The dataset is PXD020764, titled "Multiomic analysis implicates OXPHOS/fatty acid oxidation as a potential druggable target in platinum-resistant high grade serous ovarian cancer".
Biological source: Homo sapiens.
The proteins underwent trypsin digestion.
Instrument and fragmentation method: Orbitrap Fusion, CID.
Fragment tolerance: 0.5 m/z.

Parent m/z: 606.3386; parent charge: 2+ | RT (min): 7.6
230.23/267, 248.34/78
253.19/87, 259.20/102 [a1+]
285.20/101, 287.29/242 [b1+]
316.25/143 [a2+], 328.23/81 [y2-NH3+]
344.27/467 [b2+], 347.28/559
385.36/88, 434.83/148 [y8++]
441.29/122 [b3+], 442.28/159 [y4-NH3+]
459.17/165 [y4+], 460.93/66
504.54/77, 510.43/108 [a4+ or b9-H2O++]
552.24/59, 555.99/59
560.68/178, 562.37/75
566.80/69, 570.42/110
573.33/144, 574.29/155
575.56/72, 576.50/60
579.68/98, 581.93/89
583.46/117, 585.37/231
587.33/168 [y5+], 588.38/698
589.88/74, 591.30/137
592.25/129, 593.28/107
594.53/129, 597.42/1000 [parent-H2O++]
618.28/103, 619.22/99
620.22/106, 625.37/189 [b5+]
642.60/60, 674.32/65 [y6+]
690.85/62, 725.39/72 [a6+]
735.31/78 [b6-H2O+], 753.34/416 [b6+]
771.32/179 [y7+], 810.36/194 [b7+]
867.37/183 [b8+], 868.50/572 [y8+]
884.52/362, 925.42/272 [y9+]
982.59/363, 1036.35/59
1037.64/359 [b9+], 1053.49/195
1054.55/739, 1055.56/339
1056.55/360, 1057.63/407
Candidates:
- [TMT6plex]-GGPPSQGGK[Acetyl]R [0.99]
Modified residues: a TMT 6/10/11-plex tag on the N-terminus and acetylation on K9
Monoisotopic mass: 1210.6621 Da
Share of listed intensity explained: 43%
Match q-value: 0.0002
Taxon: Homo sapiens
Measured neutral mass: 1210.663 Da
Order taken from the database: none